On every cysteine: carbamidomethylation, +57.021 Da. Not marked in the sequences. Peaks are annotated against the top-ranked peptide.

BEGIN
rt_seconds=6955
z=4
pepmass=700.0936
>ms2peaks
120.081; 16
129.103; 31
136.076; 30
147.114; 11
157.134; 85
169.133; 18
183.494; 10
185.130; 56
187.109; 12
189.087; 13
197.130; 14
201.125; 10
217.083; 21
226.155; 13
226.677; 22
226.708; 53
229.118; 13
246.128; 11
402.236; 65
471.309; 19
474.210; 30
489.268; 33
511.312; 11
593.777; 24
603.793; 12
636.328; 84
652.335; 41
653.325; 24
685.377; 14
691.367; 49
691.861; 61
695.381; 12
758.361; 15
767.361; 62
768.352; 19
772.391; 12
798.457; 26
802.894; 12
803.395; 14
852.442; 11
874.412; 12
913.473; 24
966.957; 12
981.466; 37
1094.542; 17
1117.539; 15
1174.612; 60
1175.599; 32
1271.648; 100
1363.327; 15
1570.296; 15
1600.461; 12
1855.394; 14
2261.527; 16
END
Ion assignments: 157.13 (a(2)), 402.24 (y(4)), 767.36 (y(7)), 185.13 (b(2)), 652.34 (y(6)), 981.47 (y(9)), 489.27 (y(5)), 1175.60 (y(11)-H2O), 129.10 (y(1)-H2O), 136.08 (immonium Y), 1094.54 (y(10)), 758.36 (b(14)-H2O++), 803.40 (b(15)++ M+1), 802.89 (b(15)++), 187.11 (y(2)-NH3), 147.11 (y(1))
Top candidate: ALDTPVMVHMDHVSAVLDVDYSPTGK [0.90]
Theoretical neutral mass: 2796.3463 Da
Error: -0.3 ppm
Bonds covered: 9 of 25
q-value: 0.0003

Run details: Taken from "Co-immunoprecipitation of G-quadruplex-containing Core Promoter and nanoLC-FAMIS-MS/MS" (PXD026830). Sample from Homo sapiens. Digested with trypsin. The measurements used Orbitrap Exploris 480 as the mass spectrometer and HCD for fragmentation.